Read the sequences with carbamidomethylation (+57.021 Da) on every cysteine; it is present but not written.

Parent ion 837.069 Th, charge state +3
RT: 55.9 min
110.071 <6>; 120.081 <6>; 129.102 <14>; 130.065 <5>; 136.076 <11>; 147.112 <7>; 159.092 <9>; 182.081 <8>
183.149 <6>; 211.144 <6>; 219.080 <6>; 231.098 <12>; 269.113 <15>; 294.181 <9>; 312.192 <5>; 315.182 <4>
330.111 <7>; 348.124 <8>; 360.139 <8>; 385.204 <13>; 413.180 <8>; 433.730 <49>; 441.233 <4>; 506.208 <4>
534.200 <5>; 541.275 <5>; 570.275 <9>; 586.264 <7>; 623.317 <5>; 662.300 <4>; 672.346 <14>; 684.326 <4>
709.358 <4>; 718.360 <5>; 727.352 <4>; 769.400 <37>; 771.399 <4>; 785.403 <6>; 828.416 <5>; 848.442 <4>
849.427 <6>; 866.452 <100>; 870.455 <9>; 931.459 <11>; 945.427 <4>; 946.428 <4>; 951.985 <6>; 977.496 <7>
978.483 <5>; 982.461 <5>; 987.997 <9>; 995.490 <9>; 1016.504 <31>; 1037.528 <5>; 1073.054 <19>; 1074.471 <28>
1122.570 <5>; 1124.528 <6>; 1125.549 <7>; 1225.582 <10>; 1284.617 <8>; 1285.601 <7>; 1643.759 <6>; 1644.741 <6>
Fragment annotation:
y1	147.11
y5	672.35
y6	769.40
y6++	385.20
y7	866.45
y7++	433.73
y8	995.49
y9	1124.53
y10	1225.58
y12++	718.36
b2	219.08
b3	348.12
b4	534.20
b5	662.30
b7	945.43
b8	1074.47
b9++	586.26
b10	1284.62
b13	1643.76
y1-H2O	129.10
y2-H2O	315.18
y7-NH3	849.43
y8-H2O	977.50
y8-NH3	978.48
y12-H2O++	709.36
b3-H2O	330.11
b11-H2O++	684.33
a4	506.21
int PL-CO	183.15
int PL	211.14
int TE	231.10
int PLT-H2O	294.18
int PLT	312.19
int TEE	360.14
int PWE	413.18
int EPLT	441.23
int EWKP	541.28
int PLTEE	570.28
int PWEPL	623.32
W immonium	159.09
b7 isotope	946.43
Putative peptide: MSEWKPWEPLTEEPPPNQWK
Assignment confidence: confident
Share of listed intensity explained: 71% | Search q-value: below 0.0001 | Order not fixed by the main ion series: M1-S2, P6-W7, P16-W19

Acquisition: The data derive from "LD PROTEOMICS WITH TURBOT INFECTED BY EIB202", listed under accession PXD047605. Taxonomy: Scophthalmus maximus. Sample conditions: material: liver lipid droplets; time: 48 hours post-injection; treatment: PBS injection (control). Enzyme used for proteolysis: trypsin. Note that the data were acquired on Q Exactive HF with HCD fragmentation.